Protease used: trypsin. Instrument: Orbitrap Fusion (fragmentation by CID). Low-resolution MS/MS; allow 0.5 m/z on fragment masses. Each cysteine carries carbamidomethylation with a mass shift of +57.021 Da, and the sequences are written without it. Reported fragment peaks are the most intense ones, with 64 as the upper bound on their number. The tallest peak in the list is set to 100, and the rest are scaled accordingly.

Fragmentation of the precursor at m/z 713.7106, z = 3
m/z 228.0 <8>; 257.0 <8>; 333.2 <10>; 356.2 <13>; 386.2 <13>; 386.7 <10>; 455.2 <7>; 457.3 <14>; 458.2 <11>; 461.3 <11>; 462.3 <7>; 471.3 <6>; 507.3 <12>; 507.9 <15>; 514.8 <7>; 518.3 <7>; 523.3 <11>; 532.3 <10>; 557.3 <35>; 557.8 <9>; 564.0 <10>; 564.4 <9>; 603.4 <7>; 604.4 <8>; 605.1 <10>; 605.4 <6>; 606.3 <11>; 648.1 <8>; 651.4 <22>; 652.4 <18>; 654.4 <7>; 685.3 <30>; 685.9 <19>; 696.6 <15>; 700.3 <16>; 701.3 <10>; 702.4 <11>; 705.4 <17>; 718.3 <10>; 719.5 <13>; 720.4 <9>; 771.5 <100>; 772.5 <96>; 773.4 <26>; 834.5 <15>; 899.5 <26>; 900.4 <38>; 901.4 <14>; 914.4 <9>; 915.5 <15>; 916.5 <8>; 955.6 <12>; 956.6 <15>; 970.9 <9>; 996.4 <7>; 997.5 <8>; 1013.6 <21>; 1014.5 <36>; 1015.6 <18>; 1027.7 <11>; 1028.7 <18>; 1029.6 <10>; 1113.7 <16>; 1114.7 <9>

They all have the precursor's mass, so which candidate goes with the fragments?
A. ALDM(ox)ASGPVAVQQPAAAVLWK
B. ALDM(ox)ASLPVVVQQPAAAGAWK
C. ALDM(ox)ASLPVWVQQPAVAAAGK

B, i.e. ALDM(ox)ASLPVVVQQPAAAGAWK.

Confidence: near certain, 99%
Annotated peaks: 771.5 y8+, 557.3 b11++, 685.3 b13++, 899.5 y9+, 1013.6 b10+, 700.3 b7-H2O+, 386.2 y3-H2O+ or y8++, 507.3 b10++, 1027.7 y10+, 461.3 y4+, 718.3 b7+, 532.3 y5+, 333.2 y2+, 564.0 y11++, 914.4 b9+, 604.4 y12-H2O++, 603.4 y6+, 518.3 b5+